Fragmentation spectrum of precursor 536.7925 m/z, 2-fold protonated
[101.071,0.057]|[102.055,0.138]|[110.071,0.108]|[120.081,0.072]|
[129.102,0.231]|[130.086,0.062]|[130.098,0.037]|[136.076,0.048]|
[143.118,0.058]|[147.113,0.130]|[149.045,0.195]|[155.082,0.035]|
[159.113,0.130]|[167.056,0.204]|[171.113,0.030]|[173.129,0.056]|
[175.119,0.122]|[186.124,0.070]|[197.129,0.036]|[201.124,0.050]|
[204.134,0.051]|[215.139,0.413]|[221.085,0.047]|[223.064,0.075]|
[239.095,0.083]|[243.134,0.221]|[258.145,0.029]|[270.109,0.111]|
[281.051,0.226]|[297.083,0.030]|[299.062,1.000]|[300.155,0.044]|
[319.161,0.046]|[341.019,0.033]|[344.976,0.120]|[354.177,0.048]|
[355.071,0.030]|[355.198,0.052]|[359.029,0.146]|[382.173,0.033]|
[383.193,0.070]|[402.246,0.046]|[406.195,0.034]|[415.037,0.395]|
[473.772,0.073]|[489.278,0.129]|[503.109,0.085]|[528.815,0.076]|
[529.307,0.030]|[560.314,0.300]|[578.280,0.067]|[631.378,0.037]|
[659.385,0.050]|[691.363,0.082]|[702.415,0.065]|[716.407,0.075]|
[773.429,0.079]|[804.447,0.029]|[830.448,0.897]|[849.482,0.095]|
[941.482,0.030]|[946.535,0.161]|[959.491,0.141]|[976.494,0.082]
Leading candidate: LEGGGVASGGLR (0.99)
Precursor mass error: +3.0 ppm
Explained intensity: 35%
Cleavages seen: 9 of 11
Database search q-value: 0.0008
Explained peaks: 102.055 (immonium E) | 175.119 (y(1)) | 215.139 (a(2)) | 243.134 (b(2)) | 258.145 (int VAS) | 300.155 (b(3)) | 402.246 (y(4)) | 489.278 (y(5)) | 560.314 (y(6)) | 659.385 (y(7)) | 716.407 (y(8)) | 773.429 (y(9)) | 830.448 (y(10)) | 941.482 (y(11)-H2O) | 959.491 (y(11))

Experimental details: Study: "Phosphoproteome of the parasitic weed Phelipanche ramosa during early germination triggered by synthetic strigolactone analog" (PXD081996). Sample details: organism: Phelipanche ramosa; material: seeds. The sample was digested using trypsin. The measurements used Orbitrap Exploris 240 as the mass spectrometer and HCD for fragmentation.